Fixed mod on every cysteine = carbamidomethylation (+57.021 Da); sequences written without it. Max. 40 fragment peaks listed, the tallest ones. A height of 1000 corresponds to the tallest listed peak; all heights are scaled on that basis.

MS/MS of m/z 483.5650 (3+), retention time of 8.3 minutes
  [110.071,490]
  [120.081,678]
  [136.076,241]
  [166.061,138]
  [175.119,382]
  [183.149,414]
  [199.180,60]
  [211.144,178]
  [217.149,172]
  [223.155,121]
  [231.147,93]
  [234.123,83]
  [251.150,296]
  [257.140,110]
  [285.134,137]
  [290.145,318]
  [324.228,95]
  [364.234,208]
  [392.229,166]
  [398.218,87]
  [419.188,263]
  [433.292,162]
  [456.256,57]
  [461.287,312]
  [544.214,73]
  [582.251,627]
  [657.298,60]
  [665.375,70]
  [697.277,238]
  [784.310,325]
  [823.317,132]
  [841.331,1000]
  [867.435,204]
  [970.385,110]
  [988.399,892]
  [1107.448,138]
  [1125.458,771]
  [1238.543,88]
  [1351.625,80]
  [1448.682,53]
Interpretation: PLIHFGSDYEDR
Confidence in the match: 50%
Also possible: PIIHFGSDYEDR (prob. 50%)
Explained peaks under the best match:
175.119,y_1
290.145,y_2
419.188,y_3
582.251,y_4
697.277,y_5
784.310,y_6
841.331,y_7
988.399,y_8
1125.458,y_9
1238.543,y_10
1351.625,y_11
211.144,b_2
324.228,b_3
461.287,b_4
231.147,b_4^2
665.375,b_6
867.435,b_8
823.317,y_7-H2O
970.385,y_8-H2O
1107.448,y_9-H2O
183.149,a_2
433.292,a_4
1448.682,precursor
223.155,internal-IH-CO
251.150,internal-IH
257.140,internal-HF-CO
285.134,internal-HF
364.234,internal-LIH
398.218,internal-IHF
110.071,immonium H
120.081,immonium F
136.076,immonium Y

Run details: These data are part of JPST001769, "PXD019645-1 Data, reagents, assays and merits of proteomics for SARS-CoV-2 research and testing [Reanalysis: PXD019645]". Digestion: trypsin. Instrument for these spectra: Orbitrap Fusion Lumos.